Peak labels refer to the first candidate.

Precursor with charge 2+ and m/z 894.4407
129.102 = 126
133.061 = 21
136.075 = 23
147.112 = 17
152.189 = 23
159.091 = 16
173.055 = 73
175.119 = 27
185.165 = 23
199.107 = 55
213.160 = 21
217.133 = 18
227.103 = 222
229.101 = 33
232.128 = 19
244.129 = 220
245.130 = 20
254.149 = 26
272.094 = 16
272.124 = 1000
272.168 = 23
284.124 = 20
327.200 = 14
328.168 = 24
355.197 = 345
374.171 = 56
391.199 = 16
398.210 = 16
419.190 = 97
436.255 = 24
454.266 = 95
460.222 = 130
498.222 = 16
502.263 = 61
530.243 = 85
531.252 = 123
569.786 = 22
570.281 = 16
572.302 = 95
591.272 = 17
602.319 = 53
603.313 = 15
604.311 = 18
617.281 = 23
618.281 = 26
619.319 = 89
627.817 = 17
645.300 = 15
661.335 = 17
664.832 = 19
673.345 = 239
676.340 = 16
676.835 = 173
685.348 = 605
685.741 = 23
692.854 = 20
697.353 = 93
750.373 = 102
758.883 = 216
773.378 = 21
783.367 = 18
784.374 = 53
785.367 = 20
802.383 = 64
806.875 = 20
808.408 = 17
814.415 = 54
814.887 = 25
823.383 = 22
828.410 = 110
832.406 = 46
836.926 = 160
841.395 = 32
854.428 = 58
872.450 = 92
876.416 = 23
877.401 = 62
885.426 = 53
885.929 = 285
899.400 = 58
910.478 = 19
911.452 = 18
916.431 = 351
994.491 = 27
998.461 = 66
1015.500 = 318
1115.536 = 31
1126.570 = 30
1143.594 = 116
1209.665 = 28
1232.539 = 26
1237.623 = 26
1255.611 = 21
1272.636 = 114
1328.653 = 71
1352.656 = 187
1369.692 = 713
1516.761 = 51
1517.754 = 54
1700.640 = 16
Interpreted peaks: y1 133.061, b2 173.055, int PE-28 199.107, int FP-28 217.133, int PE 227.103, int PM 229.101, y2 232.128, a3 244.129, int FP 245.130, b3 272.124, int PMV 328.168, int PEK 355.197, int FPE 374.171, a4 391.199, b4 419.190, int PEKV 454.266, y4 460.222, int FPEK 502.263, y10^2+ 572.302, y11-18^2+ 627.817, b12^2+ 664.832, y6 673.345, y12-18^2+ 676.340, y12-17^2+ 676.835, y12^2+ 685.348, int PEKVNE 697.353, y13-17^2+ 750.373, y13^2+ 758.883, b7 773.378, y7-18 784.374, y7-17 785.367, y7 802.383, y14^2+ 808.408, b15^2+ 828.410, y15^2+ 836.926, b8 872.450, parent-18^2+ 885.426, parent-17^2+ 885.929, y8-17 899.400, y8 916.431, y9-17 998.461, y9 1015.500, b10 1115.536, y10-17 1126.570, y10 1143.594, y11-17 1255.611, y11 1272.636, b12 1328.653, y12-17 1352.656, y12 1369.692, y13 1516.761, y13 13C 1517.754
Peptide candidates:
1. DGVFPEKVNEGRPMVN, firm, 99%
Precursor mass error: -0.2 ppm
Matched intensity: 82%
Cleavages seen: 13 of 15
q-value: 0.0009
Stretches of unproven order: G11-R12, P13-M14

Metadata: Recorded for this sample: organism: cyanobacterial consortium (Candidatus Phormidium alkaliphilum with heterotrophic bacteria); material: cell pellet; treatment: 13C-bicarbonate (2% 13C); setting: stirred photobioreactor, 16:8 h light:dark. Protease: trypsin. Which instrument and fragmentation? Q Exactive and HCD.